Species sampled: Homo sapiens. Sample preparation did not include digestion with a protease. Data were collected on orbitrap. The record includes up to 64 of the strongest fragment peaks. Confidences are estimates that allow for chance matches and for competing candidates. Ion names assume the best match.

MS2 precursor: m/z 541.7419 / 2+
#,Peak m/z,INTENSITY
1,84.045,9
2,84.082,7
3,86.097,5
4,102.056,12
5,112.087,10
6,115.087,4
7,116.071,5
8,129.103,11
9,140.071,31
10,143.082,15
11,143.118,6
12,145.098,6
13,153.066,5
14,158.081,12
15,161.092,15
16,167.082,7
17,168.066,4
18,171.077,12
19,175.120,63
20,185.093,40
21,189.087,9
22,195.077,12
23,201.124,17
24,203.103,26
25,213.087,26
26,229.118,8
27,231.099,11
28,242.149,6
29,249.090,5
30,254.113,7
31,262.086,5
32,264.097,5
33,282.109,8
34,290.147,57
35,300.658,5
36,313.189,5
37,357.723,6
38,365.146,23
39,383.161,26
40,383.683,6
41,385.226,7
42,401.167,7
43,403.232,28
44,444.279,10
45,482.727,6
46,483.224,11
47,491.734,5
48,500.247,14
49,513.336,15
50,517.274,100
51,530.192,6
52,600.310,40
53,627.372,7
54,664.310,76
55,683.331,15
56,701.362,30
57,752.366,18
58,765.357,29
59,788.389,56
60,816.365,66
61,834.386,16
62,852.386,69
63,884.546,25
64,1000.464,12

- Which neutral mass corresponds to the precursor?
  Take the m/z, subtract 1.00728, multiply what remains by 2, and you get 1081.469 Da.

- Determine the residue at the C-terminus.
  Arginine, symbol R.

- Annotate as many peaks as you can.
  175.12  y(1) +R
290.15  y(2) +D
403.23  y(3) +I
517.27  y(4) +N
664.31  y(5) +M(+15.99)
765.36  y(6) +T
852.39  y(7) +S
231.10  b(2) +ET
500.25  y(4)-NH3
600.31  y(5)-CH4SO
701.36  y(6)-CH4SO
788.39  y(7)-CH4SO
834.39  y(7)-H2O
213.09  b(2)-H2O
401.17  b(4)-H2O
102.06  a(1)
203.10  a(2)
161.09  int TS-CO
171.08  int TS-H2O
189.09  int TS
201.12  int ID-CO
229.12  int ID
249.09  int TM(+15.99)
262.09  int M(+15.99)N
84.05  imm E-H2O
86.10  imm L/I
112.09  imm R-NH3

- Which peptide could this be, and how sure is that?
  ETSTM(+15.99)NIDR, 0.99

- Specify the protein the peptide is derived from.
  Histone-lysine N-methyltransferase EHMT2 (EHMT2, Q96KQ7), residues 958 to 966.

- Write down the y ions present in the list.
  y1, y2, y3, y4, y5, y6 and y7.

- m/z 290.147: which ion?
  Peak at m/z 290.147, assigned y(2): the last 2 residues (DR), charge 1+.